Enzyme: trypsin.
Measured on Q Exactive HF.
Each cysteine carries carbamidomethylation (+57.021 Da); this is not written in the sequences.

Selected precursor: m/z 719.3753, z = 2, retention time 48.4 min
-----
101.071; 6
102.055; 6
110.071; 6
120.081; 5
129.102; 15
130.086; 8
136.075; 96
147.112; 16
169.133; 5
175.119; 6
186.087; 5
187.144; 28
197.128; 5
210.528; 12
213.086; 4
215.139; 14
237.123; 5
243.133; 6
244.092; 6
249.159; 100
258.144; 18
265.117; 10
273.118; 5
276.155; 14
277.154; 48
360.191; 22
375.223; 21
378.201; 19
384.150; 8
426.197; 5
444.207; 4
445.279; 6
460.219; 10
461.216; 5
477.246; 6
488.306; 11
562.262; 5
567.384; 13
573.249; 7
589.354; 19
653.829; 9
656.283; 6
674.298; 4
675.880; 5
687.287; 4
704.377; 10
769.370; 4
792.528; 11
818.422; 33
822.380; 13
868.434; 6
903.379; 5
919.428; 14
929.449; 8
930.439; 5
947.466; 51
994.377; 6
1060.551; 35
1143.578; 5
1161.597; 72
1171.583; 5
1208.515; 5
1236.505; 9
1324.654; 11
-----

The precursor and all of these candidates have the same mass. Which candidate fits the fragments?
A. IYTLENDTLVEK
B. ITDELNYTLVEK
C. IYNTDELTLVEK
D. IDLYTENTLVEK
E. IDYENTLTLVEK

Best fit: A
Compare the matched b and y ions: 13 for A, 7 for B, 8 for C, 6 for D and 6 for E.

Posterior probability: 99%
Fragment assignments: a_2 at 249.159, imm(Y) at 136.075, y_10 at 1161.597, y_8 at 947.466, b_2 at 277.154, y_9 at 1060.551, y_7 at 818.422, internal-TL-28 at 187.144, b_3-18 at 360.191, y_3 at 375.223, y_5 at 589.354, b_3 at 378.201, y_2-18 at 258.144, y_1 at 147.112, y_1-18 at 129.102, internal-TL at 215.139, y_2 at 276.155, y_11 at 1324.654, y_4 at 488.306, y_6 at 704.377, internal-YT at 265.117, y_11-18^2 at 653.829, y_1-17 at 130.086, y_8-18 at 929.449, internal-EN at 244.092, imm(E) at 102.055, internal-LE at 243.133, internal-YT-28 at 237.123, internal-TL-18 at 197.128, y_10-18 at 1143.578, y_8-17 at 930.439, internal-NDTL at 444.207